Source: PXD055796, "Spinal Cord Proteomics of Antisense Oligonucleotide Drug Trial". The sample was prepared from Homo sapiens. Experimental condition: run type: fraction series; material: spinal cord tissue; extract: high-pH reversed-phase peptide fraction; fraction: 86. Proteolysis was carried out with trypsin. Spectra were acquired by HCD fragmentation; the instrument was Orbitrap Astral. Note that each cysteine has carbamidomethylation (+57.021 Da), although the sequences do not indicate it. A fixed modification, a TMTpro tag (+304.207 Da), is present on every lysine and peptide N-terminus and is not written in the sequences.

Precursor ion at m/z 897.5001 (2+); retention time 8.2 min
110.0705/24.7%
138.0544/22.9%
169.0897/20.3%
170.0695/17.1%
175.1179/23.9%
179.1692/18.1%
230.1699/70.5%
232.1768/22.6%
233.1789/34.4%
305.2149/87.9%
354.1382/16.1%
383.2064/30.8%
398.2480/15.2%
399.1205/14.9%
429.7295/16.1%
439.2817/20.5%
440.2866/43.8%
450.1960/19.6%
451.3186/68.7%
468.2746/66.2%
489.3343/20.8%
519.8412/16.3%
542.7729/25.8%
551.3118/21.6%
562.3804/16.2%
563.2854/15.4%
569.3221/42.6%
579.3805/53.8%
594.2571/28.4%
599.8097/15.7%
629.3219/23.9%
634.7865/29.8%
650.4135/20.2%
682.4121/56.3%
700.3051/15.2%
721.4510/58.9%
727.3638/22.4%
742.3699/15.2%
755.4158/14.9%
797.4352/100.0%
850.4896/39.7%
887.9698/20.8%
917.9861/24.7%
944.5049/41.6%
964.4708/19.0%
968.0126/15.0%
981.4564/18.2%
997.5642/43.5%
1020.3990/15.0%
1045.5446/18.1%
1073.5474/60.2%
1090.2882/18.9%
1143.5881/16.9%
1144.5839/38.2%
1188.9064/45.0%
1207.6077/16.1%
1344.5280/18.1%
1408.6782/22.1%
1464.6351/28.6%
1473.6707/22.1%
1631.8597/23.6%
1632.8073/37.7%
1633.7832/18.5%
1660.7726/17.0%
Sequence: YTLN(+0.98)FEAAQK (firm)
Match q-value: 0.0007; Source protein: Versican core protein (VCAN, P13611); Residues: 161-170; Protein's organism: Homo sapiens; Neutral mass: 1792.986 Da; Order taken from the database: none
Peaks accounted for: b4 797.44, tag ion 305.21, y1 451.32, b1 468.27, b6 1073.55, y4 721.45, b3 682.41, y2 579.38, a1 440.29, y6 997.56, b2 569.32, b5 944.50, y5 850.49, b7 1144.58, b2-18 551.31, y3 650.41, a6 1045.54